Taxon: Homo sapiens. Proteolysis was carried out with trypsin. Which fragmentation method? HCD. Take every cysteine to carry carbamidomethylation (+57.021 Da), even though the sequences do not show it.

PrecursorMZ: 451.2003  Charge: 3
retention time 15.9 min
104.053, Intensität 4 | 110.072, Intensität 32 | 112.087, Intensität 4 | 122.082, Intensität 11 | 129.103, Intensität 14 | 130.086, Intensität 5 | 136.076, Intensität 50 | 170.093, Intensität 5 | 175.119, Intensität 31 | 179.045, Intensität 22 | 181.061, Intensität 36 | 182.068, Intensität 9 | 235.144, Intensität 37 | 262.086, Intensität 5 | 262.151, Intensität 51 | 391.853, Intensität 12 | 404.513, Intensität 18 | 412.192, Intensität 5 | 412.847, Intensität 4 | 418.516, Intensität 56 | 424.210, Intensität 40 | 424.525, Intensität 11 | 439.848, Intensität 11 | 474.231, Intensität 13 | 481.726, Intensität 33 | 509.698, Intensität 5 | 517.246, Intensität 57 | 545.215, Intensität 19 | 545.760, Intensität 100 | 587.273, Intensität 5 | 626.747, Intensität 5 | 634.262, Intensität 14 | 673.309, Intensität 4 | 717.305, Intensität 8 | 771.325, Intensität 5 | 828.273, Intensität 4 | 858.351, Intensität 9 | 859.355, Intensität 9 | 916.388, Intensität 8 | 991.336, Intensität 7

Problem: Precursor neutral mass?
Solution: Neutral mass: 1350.579 Da; formula: (m/z − 1.00728) × 3.

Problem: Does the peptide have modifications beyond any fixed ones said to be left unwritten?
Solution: Yes. Modification entry: oxidation on M2.

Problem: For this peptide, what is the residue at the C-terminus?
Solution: The residue is arginine (R).

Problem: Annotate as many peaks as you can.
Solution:
- y1 +R, 175.12
- y6^2, 424.21
- y7^2 +D, 481.73
- y8^2 +A, 517.25
- y9^2 +G, 545.76
- b2 +NM[Oxidation], 262.09
- y5-NH3, 717.31
- b8-H2O, 916.39
- immonium M, 104.05
- immonium R-NH3, 112.09

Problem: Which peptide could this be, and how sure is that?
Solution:
1. NM[Oxidation]GADLCRQDR [0.99]
Another precursor seems to contribute: VYACSHCPDSR [z=3] - y2 262.15, y4 474.23, y5 634.26, y6 771.33, y7 858.35